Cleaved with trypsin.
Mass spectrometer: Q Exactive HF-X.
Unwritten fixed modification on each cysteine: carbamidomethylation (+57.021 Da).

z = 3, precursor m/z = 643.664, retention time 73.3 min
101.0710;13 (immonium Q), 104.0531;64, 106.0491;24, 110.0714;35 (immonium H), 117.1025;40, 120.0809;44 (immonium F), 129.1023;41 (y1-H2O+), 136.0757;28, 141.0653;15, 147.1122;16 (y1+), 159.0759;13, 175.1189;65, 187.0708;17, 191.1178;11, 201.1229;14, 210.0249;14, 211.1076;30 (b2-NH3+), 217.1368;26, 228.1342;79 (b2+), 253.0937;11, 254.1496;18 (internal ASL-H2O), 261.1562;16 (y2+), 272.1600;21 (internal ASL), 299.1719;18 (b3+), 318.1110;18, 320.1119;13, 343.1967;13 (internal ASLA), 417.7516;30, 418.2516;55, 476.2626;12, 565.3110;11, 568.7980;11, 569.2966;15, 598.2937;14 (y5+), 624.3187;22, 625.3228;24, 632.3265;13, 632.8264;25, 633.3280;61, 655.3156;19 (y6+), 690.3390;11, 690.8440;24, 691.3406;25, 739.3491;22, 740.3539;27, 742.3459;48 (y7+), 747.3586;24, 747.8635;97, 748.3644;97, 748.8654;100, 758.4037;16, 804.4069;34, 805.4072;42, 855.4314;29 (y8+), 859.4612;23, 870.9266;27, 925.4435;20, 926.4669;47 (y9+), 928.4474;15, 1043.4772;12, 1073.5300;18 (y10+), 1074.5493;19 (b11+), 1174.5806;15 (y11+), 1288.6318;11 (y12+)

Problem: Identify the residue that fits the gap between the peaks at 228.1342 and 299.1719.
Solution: The residue matching the gap of 71.0377 is alanine (A), residue mass 71.0371.

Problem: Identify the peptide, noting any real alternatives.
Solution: VQASLAANTFAISGHAENK
Confidence in the match: confident

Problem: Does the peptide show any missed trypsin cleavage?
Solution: No missed cleavages.

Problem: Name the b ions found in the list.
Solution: b2, b3 and b11.